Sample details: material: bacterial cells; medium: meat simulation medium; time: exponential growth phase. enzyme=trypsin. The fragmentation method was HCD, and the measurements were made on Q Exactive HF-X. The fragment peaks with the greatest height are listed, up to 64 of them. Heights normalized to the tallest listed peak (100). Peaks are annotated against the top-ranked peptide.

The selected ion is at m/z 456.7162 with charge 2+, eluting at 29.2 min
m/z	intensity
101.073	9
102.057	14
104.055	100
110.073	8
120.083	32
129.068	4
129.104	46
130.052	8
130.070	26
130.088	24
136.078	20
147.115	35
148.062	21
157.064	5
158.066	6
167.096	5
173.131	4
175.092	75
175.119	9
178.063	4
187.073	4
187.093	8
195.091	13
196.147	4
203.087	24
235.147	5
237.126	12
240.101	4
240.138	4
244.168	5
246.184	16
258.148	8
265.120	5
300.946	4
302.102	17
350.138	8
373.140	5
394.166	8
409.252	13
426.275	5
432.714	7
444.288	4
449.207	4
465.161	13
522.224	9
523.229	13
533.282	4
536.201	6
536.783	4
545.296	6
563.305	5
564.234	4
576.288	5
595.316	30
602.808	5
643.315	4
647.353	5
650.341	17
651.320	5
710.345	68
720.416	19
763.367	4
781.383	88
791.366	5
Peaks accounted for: y1+ +K (147.115) | y2+ +V (246.184) | y3+ +Y (409.252) | y5+ +GE (595.316) | y6+ +D (710.345) | y7+ +A (781.383) | b2+ +MA (203.087) | y1-H2O+ (129.104) | y1-NH3+ (130.088) | y7-H2O+ (763.367) | a2+ (175.092) | int AD (187.073) | int DGE (302.102) | int GEY (350.138) | int ADGE (373.140) | int GEYV (449.207) | immonium E (102.057) | immonium M (104.055) | immonium Y (136.078)
Hits:
1) MADGEYVK, firm
PTMs: none
Calculated mass: 911.4059 Da
Explained intensity: 62%
Cleavages seen: 6 of 7
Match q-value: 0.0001
Precursor neutral mass: 911.418 Da